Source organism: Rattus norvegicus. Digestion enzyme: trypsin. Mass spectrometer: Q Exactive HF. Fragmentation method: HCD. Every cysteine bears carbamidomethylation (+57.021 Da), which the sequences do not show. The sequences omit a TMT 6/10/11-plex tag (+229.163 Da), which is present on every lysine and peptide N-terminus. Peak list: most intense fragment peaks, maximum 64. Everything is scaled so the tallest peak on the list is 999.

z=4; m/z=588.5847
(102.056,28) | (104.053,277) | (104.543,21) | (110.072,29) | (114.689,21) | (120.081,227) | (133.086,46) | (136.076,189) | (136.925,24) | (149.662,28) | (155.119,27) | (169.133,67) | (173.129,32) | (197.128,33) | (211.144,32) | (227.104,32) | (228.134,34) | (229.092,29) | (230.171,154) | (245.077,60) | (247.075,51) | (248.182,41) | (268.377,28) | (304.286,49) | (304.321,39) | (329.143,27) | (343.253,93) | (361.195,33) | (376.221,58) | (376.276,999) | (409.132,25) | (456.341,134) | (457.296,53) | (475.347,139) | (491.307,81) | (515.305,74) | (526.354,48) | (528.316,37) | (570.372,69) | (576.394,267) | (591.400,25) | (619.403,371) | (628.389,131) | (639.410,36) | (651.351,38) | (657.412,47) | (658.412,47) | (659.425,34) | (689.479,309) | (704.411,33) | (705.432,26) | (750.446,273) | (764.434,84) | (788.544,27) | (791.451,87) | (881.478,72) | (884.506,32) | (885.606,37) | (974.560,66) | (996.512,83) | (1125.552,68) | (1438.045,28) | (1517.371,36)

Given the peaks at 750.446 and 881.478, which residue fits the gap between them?
A difference of 131.032 is observed; it matches methionine (M), residue mass 131.040.

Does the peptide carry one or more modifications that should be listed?
Negative.

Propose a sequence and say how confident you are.
ILYMMDEINNPVLTVK
Certainty: 99%

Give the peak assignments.
y1 = 376.276, b3 = 619.403, y4 = 689.479, M immonium = 104.053, b4 = 750.446, y3 = 576.394, Y immonium = 136.076, tag ion = 230.171, y2 = 475.347, b2 = 456.341, b1 = 343.253, b6 = 996.512, b5 = 881.478, b7 = 1125.552, internal PV-CO = 169.133, internal DE = 245.077, internal MD = 247.075, y6 = 885.606, internal IN = 228.134, internal PV = 197.128, internal NN = 229.092, E immonium = 102.056, y5 = 788.544, a3 = 591.400
Likely co-fragmented peptide: DAVIYPILVEFTR (3+, m/z 589.01): b3 = 515.305, b4 = 628.389, y5 = 651.351, y6 = 764.434, b5 = 791.451